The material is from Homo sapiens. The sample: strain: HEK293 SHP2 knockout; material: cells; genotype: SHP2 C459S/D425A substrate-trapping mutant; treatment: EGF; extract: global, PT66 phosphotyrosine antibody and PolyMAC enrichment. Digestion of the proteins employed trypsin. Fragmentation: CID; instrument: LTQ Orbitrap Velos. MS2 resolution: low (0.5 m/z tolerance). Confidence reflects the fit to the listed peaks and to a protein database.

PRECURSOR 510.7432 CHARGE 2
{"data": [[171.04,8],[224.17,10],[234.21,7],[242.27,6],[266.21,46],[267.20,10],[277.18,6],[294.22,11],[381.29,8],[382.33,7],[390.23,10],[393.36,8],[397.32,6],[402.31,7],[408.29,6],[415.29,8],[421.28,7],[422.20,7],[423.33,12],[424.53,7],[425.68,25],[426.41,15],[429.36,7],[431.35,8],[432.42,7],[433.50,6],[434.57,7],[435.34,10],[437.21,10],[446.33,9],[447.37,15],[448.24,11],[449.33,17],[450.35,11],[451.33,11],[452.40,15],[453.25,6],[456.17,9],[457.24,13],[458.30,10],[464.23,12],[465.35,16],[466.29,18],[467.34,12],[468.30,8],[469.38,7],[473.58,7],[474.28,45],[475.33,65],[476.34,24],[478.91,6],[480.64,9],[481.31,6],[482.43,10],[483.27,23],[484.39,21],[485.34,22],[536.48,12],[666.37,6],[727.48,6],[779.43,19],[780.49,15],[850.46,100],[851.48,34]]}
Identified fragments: 294.22: y2 +FK | 423.33: y3 +E | 536.48: y4 +I | 779.43: y5 +Y[+79.9663] | 390.23: y5 2+ | 850.46: y6 +A | 482.43: y7 2+ +I | 242.27: b3 +GIA | 485.34: b4 +Y[+79.9663] | 727.48: b6 +IE | 277.18: y2-NH3 | 224.17: b3-H2O | 457.24: a4 | 851.48: y6 iso1
ID: GIAY[+79.9663]IEFK [confident]
Mods: phosphorylation on Y4; Share of listed intensity explained: 30%; Bond coverage: 6 of 7; Protein: Nucleolin (NCL, P19338); Location: 430-437; Taxon: Homo sapiens; Neutral mass: 1019.472 Da; Order taken from the database: F7-K8